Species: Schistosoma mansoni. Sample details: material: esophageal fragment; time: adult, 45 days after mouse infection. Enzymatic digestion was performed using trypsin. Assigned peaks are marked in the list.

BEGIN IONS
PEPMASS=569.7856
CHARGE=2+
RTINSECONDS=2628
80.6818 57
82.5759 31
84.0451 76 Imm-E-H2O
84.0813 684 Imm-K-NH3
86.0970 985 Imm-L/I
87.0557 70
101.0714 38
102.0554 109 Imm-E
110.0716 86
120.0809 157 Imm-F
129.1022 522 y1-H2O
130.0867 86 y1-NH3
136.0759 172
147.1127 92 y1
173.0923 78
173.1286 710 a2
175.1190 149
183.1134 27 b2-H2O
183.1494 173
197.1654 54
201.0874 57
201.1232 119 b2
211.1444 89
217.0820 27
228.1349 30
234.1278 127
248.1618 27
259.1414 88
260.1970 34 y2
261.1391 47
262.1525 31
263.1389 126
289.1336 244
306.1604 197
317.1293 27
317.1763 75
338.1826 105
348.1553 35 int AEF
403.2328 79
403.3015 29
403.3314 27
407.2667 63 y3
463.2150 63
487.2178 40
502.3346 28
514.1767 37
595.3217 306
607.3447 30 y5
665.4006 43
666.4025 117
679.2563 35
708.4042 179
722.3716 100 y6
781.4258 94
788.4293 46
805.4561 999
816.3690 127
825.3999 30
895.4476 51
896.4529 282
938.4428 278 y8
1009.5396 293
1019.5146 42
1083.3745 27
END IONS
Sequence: SLSEDAEFIK
Match probability: 99%
PTMs: none; Formula: C50H79N11O19; Precursor mass error: +1.1 ppm; Share of listed intensity explained: 44%; Source protein: Lupus la ribonucleoprotein, putative (C4QIH2); Taxon: Schistosoma mansoni; Stretches of unproven order: S1-L2, S3-E4, A6-E7